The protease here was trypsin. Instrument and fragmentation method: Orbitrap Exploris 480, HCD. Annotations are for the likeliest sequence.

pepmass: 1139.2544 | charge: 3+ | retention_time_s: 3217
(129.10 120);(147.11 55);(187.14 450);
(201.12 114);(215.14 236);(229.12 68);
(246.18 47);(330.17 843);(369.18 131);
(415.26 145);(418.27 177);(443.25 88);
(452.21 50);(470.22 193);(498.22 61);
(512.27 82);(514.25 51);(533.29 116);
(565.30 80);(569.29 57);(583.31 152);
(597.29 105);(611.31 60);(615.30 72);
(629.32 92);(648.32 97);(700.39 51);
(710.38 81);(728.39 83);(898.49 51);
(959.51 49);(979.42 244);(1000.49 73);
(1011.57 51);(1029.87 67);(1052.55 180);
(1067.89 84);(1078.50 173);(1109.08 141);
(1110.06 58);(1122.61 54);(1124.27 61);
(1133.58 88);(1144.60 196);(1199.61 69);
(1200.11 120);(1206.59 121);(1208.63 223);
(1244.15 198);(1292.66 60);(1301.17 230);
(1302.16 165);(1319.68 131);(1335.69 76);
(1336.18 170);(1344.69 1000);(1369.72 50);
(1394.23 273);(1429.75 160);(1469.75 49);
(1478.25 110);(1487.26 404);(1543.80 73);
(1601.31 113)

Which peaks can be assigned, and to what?
y1-H2O 129.10, y1 147.11, a2 187.14, y4-NH3++ 201.12, b2 215.14, internal LD 229.12, y2 246.18, b3 330.17, a4 415.26, y4 418.27, b4 443.25, b5-H2O 512.27, y5 533.29, y6 648.32, y17++ 959.51, y9 979.42, y19++ 1052.55, y30+++ 1067.89, y10 1078.50, y20++ 1109.08, prec-NH3+++ 1133.58, y21++ 1144.60, b12 1199.61, y22-NH3++ 1200.11, y11 1206.59, y22++ 1208.63, y23++ 1244.15, y24-NH3++ 1292.66, y24++ 1301.17, y12 1319.68, y25-H2O++ 1335.69, y25-NH3++ 1336.18, y25++ 1344.69, y26++ 1394.23, y28-H2O++ 1478.25, y28++ 1487.26, y29++ 1543.80, y30++ 1601.31

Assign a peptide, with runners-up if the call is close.
* TLDLSVVSNAQAIADEVEKILKVSEDDDTAVK, 0.90